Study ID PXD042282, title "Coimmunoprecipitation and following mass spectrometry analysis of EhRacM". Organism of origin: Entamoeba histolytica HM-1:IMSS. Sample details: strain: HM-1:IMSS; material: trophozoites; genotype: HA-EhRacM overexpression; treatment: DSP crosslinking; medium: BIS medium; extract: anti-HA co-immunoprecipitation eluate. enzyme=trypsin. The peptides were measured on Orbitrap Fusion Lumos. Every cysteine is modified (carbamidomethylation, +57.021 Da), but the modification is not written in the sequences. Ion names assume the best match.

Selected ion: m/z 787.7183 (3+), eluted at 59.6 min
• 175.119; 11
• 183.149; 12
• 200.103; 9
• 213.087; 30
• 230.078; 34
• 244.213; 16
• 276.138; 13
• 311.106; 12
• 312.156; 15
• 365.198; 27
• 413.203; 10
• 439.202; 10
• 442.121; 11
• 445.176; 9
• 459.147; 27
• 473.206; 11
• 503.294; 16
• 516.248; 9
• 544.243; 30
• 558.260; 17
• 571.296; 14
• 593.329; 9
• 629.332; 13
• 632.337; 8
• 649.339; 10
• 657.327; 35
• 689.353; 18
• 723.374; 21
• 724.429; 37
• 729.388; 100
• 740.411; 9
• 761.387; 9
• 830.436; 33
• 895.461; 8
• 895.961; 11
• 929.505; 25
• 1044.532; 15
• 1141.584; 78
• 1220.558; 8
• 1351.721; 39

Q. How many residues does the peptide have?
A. The peptide has 20 residues.

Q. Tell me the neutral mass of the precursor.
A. 2360.133 Da, found by subtracting 1.00728 from the m/z and multiplying the difference by 3.

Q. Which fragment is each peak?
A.
mz,ion
175.119,y1
213.087,int. PD
230.078,b2
276.138,int. M(ox)K
311.106,int. YM(ox)
312.156,int. PDV
365.198,y6 2+
413.203,int. PDVT
439.202,int. YM(ox)K
442.121,b4-NH3
459.147,b4
503.294,y4
571.296,y10 2+
632.337,y5
729.388,y6
740.411,y13 2+
830.436,y7
895.461,y15 2+
895.961,y15 2+ isotope
929.505,y8
1044.532,y9
1141.584,y10
1220.558,b10
1351.721,y12

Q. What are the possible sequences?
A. DNNDIYM(ox)KPIPDVTPEIQSR
Match confidence: 99%

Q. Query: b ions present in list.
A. b2, b4 and b10.

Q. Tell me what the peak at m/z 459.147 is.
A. The signal at m/z 459.147 corresponds to b4, namely the first 4 residues (DNND), charge 1+.